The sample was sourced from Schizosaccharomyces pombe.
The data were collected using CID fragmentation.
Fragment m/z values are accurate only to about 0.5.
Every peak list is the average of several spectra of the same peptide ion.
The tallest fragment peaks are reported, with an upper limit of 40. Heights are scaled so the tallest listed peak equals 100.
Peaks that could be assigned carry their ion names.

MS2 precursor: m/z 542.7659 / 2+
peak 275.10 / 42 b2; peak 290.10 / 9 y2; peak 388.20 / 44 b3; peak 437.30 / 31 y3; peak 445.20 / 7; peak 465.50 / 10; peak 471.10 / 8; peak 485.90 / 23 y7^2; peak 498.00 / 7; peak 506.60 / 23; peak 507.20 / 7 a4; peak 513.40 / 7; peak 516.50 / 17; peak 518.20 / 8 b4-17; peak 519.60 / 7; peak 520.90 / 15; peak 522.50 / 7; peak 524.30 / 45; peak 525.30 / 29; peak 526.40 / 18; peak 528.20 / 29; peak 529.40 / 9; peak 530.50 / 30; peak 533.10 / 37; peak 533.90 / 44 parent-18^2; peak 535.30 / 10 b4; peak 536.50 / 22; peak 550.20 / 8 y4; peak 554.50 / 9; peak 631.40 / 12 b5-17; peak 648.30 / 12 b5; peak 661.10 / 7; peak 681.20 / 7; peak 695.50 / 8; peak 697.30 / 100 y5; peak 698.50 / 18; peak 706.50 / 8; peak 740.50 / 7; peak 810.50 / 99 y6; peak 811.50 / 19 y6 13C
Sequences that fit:
#1 NC(cam)IFLFDR (prob. 0.99)
Elemental formula: C49H73N13O13S
Calculated monoisotopic mass: 1083.5172 Da
Source protein: CUE domain-containing protein 3 (cue3, O74485)
Protein positions: 60-67